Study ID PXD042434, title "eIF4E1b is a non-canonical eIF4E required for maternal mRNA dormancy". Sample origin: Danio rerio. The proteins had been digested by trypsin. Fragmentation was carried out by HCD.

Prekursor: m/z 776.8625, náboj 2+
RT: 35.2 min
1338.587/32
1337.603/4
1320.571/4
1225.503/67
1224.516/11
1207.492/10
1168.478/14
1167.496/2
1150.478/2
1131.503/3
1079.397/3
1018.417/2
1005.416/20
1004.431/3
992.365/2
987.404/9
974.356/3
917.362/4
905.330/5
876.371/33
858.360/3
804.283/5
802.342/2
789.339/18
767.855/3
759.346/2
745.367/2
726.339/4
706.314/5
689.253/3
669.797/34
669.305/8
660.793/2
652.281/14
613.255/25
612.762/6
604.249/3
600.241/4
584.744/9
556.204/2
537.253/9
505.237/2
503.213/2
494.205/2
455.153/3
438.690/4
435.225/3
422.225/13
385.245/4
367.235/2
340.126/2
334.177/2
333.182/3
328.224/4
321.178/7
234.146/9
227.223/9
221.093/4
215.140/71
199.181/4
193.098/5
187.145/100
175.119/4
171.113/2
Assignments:
int. IG 171.113
a2 187.145
int. GY-CO 193.098
b2 215.140
int. GY 221.093
y2 234.146
y3 321.178
b3 328.224
int. IGY 334.177
int. SHD 340.126
b4-H2O 367.235
b4 385.245
y4 422.225
y8++ 438.690
int. SHDD 455.153
y9-H2O++ 494.205
y9++ 503.213
y5 537.253
y10++ 584.744
y11-H2O++ 604.249
y11++ 613.255
y6 652.281
y12-H2O++ 660.793
y12++ 669.797
y13++ 726.339
parent-H2O++ 767.855
y7 789.339
y8-H2O 858.360
y8 876.371
y9-H2O 987.404
y9 1005.416
b10 1131.503
y10-H2O 1150.478
y10 1168.478
y11-H2O 1207.492
y11 1225.503
y12-H2O 1320.571
y12 1338.587
Plausible peptides:
#1 TLIGYQ[+0.9840]SHDDTSSK: very high, 99%
Intensity explained: 84%; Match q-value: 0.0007; From protein: Eukaryotic translation initiation factor 4E family member 1c isoform X1 (eif4e1c, A0AC58H109); Residues: 240-253; Organism: Danio rerio; Precursor neutral mass: 1551.710 Da; Order not shown by the fragments: S13-K14